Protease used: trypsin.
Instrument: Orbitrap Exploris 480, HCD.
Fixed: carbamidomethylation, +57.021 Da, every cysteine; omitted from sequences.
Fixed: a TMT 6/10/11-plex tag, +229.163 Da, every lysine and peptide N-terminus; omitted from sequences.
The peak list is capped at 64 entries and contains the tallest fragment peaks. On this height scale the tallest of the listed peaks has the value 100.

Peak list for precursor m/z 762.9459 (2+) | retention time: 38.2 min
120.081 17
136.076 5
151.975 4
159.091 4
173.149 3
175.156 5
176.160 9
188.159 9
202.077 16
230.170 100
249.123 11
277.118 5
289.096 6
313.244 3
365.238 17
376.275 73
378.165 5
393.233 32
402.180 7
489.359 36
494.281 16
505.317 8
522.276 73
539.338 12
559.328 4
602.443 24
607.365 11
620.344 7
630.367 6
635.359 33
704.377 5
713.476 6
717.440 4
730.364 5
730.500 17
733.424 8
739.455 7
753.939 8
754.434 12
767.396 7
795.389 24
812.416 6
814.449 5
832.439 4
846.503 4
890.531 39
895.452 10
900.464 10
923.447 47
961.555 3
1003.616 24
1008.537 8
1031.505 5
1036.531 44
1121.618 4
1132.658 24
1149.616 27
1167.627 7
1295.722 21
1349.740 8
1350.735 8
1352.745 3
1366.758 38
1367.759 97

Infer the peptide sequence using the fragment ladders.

Since the precursor at m/z 762.9459 has charge 2+, its neutral mass is 1523.877 Da.

Here is the y series, read from the C-terminus and starting from water plus a proton (19.018):
y1 376.275: +357.257 = K(+229.16)
y2 489.359: +113.084 = L/I
y3 602.443: +113.084 = L/I
y4 730.500: +128.057 = Q
y5 890.531: +160.031 = C(+57.02)
y6 1003.616: +113.085 = L/I
y7 1132.658: +129.042 = E
Last y ion to MH+: 392.23 = Y with the terminal +229.16

From the N-terminus, the b series, with one proton (1.007) as its origin:
b1 393.233: +392.226 = Y with the terminal +229.16
b2 522.276: +129.043 = E
b3 635.359: +113.083 = L/I
b4 795.389: +160.030 = C(+57.02)
b5 923.447: +128.058 = Q
b6 1036.531: +113.084 = L/I
b7 1149.616: +113.085 = L/I
From the last b ion up to MH+ less water: 357.26 = K(+229.16)

Sequence matched: YEICQLLK (theoretical mass 1523.879 Da). These steps cannot tell L from I.

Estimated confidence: 99%
Fragment matches: [(136.08, "Y immonium"), (230.17, "intact tag"), (289.10, "int(CQ)"), (365.24, "a1"), (376.28, "y1"), (393.23, "b1"), (402.18, "int(ICQ)"), (489.36, "y2"), (494.28, "a2"), (522.28, "b2"), (602.44, "y3"), (607.37, "a3"), (635.36, "b3"), (713.48, "y4-NH3"), (730.50, "y4"), (753.94, "prec-H2O²⁺"), (754.43, "prec-NH3²⁺"), (767.40, "a4"), (795.39, "b4"), (890.53, "y5"), (895.45, "a5"), (923.45, "b5"), (1003.62, "y6"), (1008.54, "a6"), (1036.53, "b6"), (1121.62, "a7"), (1132.66, "y7"), (1149.62, "b7")]